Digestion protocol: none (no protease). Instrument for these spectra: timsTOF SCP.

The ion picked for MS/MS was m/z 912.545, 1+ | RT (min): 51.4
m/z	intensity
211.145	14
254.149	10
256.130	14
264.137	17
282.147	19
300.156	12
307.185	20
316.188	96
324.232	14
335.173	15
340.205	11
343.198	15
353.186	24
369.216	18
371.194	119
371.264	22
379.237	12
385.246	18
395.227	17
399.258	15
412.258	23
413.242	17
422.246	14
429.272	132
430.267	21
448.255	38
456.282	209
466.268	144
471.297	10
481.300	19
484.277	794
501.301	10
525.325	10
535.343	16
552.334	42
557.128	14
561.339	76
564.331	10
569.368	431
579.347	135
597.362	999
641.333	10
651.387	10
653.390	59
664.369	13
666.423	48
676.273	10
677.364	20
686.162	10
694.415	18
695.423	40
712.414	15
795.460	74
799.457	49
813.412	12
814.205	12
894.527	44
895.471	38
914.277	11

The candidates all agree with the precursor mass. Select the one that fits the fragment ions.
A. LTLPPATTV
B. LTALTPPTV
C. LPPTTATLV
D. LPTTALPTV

D, sequence LPTTALPTV. Matching the b and y ions to the spectrum gives 3 for A, 7 for B, 3 for C and 9 for D.

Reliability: high
Explained peaks:
b6+: 597.362
b5+: 484.277
a6+: 569.368
a5+: 456.282
b5-H2O+: 466.268
b6-H2O+: 579.347
y4+: 429.272
PTTA internal: 371.194
y3+: 316.188
b8+: 795.460
y8+: 799.457
a7+: 666.423
precursor-H2O+: 894.527
PTT-H2O internal: 282.147
a4+: 385.246
b7+: 694.415
b4-H2O+: 395.227
b4+: 413.242
b2+: 211.145
PTT internal: 300.156